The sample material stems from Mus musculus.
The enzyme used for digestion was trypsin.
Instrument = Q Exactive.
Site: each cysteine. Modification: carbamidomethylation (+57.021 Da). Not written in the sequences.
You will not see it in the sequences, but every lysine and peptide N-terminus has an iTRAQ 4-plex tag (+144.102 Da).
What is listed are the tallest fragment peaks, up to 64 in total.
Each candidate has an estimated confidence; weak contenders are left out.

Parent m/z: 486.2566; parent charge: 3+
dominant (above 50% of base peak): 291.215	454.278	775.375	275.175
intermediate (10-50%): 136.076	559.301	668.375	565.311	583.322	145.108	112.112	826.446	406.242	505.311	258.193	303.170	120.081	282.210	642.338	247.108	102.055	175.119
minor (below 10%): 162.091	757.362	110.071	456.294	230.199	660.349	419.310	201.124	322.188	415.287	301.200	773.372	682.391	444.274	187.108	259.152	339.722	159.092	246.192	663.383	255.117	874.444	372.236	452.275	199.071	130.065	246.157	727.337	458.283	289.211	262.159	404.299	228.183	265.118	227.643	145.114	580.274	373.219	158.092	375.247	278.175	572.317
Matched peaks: 291.215 [y1 +K], 454.278 [y2 +Y], 227.643 [y2++], 583.322 [y3 +E], 682.391 [y4 +V], 258.193 [b1 +L], 444.274 [b2 +W], 559.301 [b3 +D], 660.349 [b4 +T], 775.375 [b5 +D], 874.444 [b6 +V], 565.311 [y3-H2O], 642.338 [b4-H2O], 757.362 [b5-H2O], 230.199 [a1], 102.055 [Imm-E], 136.076 [Imm-Y], 159.092 [Imm-W], 145.108 [tag ion]
Ranked matches:
* LWDTDVEYK (high, 99%)
Molecular formula: C62[13C]6H101N13[15N]2O20
Calculated monoisotopic mass: 1455.7489 Da
Precursor mass error: -0.7 ppm
Explained intensity: 56%
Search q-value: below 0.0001
Protein's organism: Mus musculus
Observed mass: 1455.748 Da